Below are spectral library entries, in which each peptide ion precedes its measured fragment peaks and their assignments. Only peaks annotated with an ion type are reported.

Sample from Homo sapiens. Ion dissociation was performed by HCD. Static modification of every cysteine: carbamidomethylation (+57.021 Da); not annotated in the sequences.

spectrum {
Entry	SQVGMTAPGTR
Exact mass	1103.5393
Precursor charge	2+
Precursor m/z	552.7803
mz 101.071 intens 1 = immonium Q
mz 104.053 intens 3 = immonium M
mz 155.081 intens 1 = int. PG
mz 158.092 intens 2 = y1-17
mz 173.092 intens 2 = int. TA
mz 175.119 intens 11 = y1
mz 188.103 intens 6 = a2
mz 198.087 intens 4 = b2-18
mz 199.071 intens 11 = b2-17
mz 216.098 intens 100 = b2
mz 256.129 intens 3 = int. PGT
mz 259.140 intens 2 = y2-17
mz 270.145 intens 3 = int. TAP
mz 272.106 intens 3 = int. GMT-18
mz 290.117 intens 3 = int. GMT
mz 298.139 intens 2 = b3-17
mz 315.166 intens 5 = b3
mz 354.176 intens 1 = b4-18
mz 355.161 intens 3 = b4-17
mz 372.187 intens 2 = b4
mz 413.214 intens 32 = y4-17
mz 430.241 intens 28 = y4
mz 484.251 intens 4 = y5-17
mz 501.278 intens 15 = y5
mz 584.316 intens 2 = y6-18
mz 602.326 intens 29 = y6
mz 733.366 intens 12 = y7
mz 790.388 intens 86 = y8
mz 871.448 intens 3 = y9-18
mz 889.457 intens 54 = y9
mz 1000.488 intens 3 = y10-17
}
Estimated confidence: 0.99

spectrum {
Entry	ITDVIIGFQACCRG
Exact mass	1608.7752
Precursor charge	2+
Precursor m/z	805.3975
mz 101.071 intens 6 = immonium Q
mz 120.081 intens 18 = immonium F
mz 187.108 intens 12 = int. DV-28
mz 187.144 intens 12 = a2
mz 197.128 intens 10 = b2-18
mz 199.181 intens 7 = int. II-28
mz 213.160 intens 5 = int. VI
mz 215.102 intens 6 = int. DV
mz 215.139 intens 15 = b2
mz 217.081 intens 8 = int. TD
mz 227.175 intens 6 = int. II
mz 232.141 intens 7 = y2
mz 276.134 intens 4 = int. FQ
mz 298.139 intens 4 = int. TDV-18
mz 312.155 intens 32 = b3-18
mz 316.150 intens 30 = int. TDV
mz 328.187 intens 5 = int. DVI
mz 330.166 intens 56 = b3
mz 333.155 intens 7 = int. GFQ
mz 375.145 intens 10 = y3-17
mz 392.170 intens 7 = y3
mz 401.239 intens 31 = a4
mz 404.193 intens 4 = int. GFQA
mz 411.224 intens 4 = b4-18
mz 429.234 intens 36 = b4
mz 514.323 intens 4 = a5
mz 535.174 intens 12 = y4-17
mz 542.317 intens 4 = b5
mz 552.200 intens 9 = y4
mz 606.214 intens 5 = y5-17
mz 623.239 intens 11 = y5
mz 734.270 intens 5 = y6-17
mz 751.296 intens 13 = y6
mz 898.367 intens 19 = y7
mz 938.360 intens 6 = y8-17
mz 955.387 intens 100 = y8
mz 1051.444 intens 5 = y9-17
mz 1068.471 intens 69 = y9
mz 1181.555 intens 30 = y10
mz 1395.650 intens 4 = y12
}
Estimated confidence: 0.99

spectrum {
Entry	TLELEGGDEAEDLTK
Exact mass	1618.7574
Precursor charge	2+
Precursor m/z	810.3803
mz 102.055 intens 24 = immonium E
mz 129.102 intens 19 = y1-18
mz 130.086 intens 7 = y1-17
mz 147.113 intens 18 = y1
mz 187.144 intens 100 = a2
mz 197.128 intens 15 = b2-18
mz 201.123 intens 14 = int. DL-28
mz 215.139 intens 75 = b2
mz 225.124 intens 5 = int. LE-18
mz 229.118 intens 6 = int. DL
mz 243.133 intens 30 = int. LE
mz 245.077 intens 17 = int. DE
mz 248.160 intens 8 = y2
mz 326.171 intens 5 = b3-18
mz 344.181 intens 41 = b3
mz 361.244 intens 9 = y3
mz 476.275 intens 23 = y4
mz 605.313 intens 6 = y5
mz 676.351 intens 6 = y6
mz 805.394 intens 7 = y7
mz 977.445 intens 19 = y9
mz 1034.464 intens 46 = y10
mz 1145.496 intens 15 = y11-18
mz 1163.508 intens 23 = y11
mz 1276.586 intens 19 = y12
mz 1405.625 intens 14 = y13
}
Estimated confidence: 0.90

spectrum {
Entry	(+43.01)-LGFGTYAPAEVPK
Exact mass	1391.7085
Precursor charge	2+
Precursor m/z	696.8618
mz 120.081 intens 100 = immonium F
mz 129.102 intens 48 = a1
mz 130.086 intens 3 = y1-17
mz 136.075 intens 19 = immonium Y
mz 147.113 intens 18 = y1
mz 157.097 intens 26 = b1
mz 169.097 intens 4 = int. AP
mz 177.101 intens 6 = int. GF-28
mz 205.097 intens 11 = int. GF
mz 214.118 intens 29 = b2
mz 226.155 intens 12 = y2-18
mz 244.166 intens 53 = y2
mz 262.119 intens 4 = int. GFG
mz 298.140 intens 25 = int. PAE
mz 333.192 intens 10 = a3
mz 343.233 intens 5 = y3
mz 361.188 intens 6 = b3
mz 363.164 intens 3 = int. GFGT
mz 397.210 intens 23 = int. PAEV
mz 640.366 intens 30 = y6
mz 711.403 intens 18 = y7
mz 874.464 intens 10 = y8
mz 1032.526 intens 5 = y10
}
Estimated confidence: 0.99